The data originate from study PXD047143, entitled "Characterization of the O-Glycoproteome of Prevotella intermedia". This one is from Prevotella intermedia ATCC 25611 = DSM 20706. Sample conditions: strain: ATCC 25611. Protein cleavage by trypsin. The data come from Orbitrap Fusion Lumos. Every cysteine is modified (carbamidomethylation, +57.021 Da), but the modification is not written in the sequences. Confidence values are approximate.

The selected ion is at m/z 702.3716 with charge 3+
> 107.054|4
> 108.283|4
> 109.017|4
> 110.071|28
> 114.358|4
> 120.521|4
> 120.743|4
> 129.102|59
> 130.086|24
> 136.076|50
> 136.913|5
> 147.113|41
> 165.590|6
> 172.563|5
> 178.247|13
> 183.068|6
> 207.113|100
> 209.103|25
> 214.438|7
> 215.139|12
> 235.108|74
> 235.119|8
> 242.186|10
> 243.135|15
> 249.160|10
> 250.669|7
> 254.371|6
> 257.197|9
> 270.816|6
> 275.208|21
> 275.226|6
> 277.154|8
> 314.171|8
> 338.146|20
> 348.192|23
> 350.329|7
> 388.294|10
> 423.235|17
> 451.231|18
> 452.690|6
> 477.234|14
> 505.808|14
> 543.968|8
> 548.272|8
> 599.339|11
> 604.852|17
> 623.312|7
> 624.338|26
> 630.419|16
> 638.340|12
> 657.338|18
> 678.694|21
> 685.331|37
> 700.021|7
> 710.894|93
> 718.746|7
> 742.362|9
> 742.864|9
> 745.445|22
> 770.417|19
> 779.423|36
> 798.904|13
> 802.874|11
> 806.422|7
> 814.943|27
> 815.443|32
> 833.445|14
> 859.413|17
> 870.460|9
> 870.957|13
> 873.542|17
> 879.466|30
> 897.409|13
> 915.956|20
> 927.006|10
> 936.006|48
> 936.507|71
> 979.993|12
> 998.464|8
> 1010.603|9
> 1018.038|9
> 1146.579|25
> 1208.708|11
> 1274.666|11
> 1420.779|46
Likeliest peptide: AYLEAHPDTPHKDEILKK
Estimated confidence: 0.99
Lower-ranked matches: none close
Modified residues: none
Chemical formula: C95H149N25O29
Monoisotopic mass: 2104.0953 Da
Mass error: -1.1 ppm
Cleavages seen: 16 of 17
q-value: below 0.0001
Protein: Zinc ribbon domain-containing protein (CTM58_03635, A0A2M8TTM9)
Neutral mass: 2104.093 Da
Peak identities:
| m/z | ion |
|---|---|
| 110.07 | imm(H) |
| 129.10 | y1-H2O |
| 130.09 | y1-NH3 |
| 136.08 | imm(Y) |
| 147.11 | y1 |
| 207.11 | a2 |
| 209.10 | AH internal |
| 215.14 | LE-CO internal |
| 235.11 | b2 |
| 235.12 | HP internal |
| 242.19 | LK internal |
| 243.14 | LE internal |
| 249.16 | YL-CO internal |
| 257.20 | y2-H2O |
| 275.21 | y2 |
| 277.15 | YL internal |
| 314.17 | LEA internal |
| 338.15 | EAH internal |
| 348.19 | b3 |
| 388.29 | y3 |
| 451.23 | LEAH internal |
| 477.23 | b4 |
| 505.81 | y8^2+ |
| 548.27 | b5 |
| 604.85 | y10^2+ |
| 624.34 | y16^3+ |
| 630.42 | y5 |
| 657.34 | a6 |
| 678.69 | y17^3+ |
| 685.33 | b6 |
| 710.89 | y12^2+ |
| 745.45 | y6 |
| 770.42 | y13-H2O^2+ |
| 779.42 | y13^2+ |
| 802.87 | b14^2+ |
| 806.42 | y14-NH3^2+ |
| 814.94 | y14^2+ |
| 815.44 | y14^2+ isotope |
| 859.41 | b15^2+ |
| 870.46 | y15-H2O^2+ |
| 870.96 | y15-NH3^2+ |
| 873.54 | y7 |
| 879.47 | y15^2+ |
| 897.41 | b8 |
| 915.96 | b16^2+ |
| 927.01 | y16-H2O^2+ |
| 936.01 | y16^2+ |
| 936.51 | y16^2+ isotope |
| 979.99 | b17^2+ |
| 998.46 | b9 |
| 1010.60 | y8 |
| 1208.71 | y10 |
| 1420.78 | y12 |